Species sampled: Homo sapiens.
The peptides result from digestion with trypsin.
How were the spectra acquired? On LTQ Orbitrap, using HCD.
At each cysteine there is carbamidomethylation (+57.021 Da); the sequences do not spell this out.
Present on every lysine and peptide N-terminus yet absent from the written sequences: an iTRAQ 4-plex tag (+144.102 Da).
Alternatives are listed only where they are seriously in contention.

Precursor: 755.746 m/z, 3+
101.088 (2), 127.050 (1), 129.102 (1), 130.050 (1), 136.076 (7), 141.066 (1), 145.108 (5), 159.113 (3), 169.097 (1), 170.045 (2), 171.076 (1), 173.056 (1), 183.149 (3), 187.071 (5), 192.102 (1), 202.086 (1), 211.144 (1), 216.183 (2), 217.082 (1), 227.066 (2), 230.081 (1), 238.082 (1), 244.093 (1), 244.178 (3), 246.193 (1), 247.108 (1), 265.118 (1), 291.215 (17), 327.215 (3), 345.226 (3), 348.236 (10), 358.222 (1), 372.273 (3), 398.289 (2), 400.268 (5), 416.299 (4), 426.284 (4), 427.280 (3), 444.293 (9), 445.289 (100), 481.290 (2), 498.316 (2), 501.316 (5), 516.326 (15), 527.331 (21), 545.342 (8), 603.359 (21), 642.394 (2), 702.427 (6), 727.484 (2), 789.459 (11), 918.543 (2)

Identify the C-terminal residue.
Residue: lysine (K).

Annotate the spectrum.
y1 +K = 291.22; y2 +G = 348.24; y3 +P = 445.29; y4 +A = 516.33; y5 +S = 603.36; y6 +V = 702.43; y7 +S = 789.46; b1 +V = 244.18; b2 +T = 345.23; b3 +V = 444.29; b4 +T = 545.34; b5 +P = 642.39; b7 +IY = 918.54; y3-H2O = 427.28; y4-H2O = 498.32; b2-H2O = 327.22; b3-H2O = 426.28; b4-H2O = 527.33; a1 = 216.18; a3 = 416.30; int AP = 169.10; int DG = 173.06; int PI-CO = 183.15; int GE = 187.07; int PI = 211.14; int TD = 217.08; int GEG = 244.09; int YT-H2O = 247.11; int YT = 265.12; Imm-Y = 136.08; cleaved tag = 145.11

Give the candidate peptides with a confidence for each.
VTVTPIYTDGEGVSVSAPGK
Match confidence: very high, 99%

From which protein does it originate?
Collagen alpha-1(XIV) chain (COL14A1, Q05707), residues 806 to 825.

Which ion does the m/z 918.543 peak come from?
It is b7 at m/z 918.543: the first 7 residues (VTVTPIY), charge 1+.

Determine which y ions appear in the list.
y1, y2, y3, y4, y5, y6 and y7.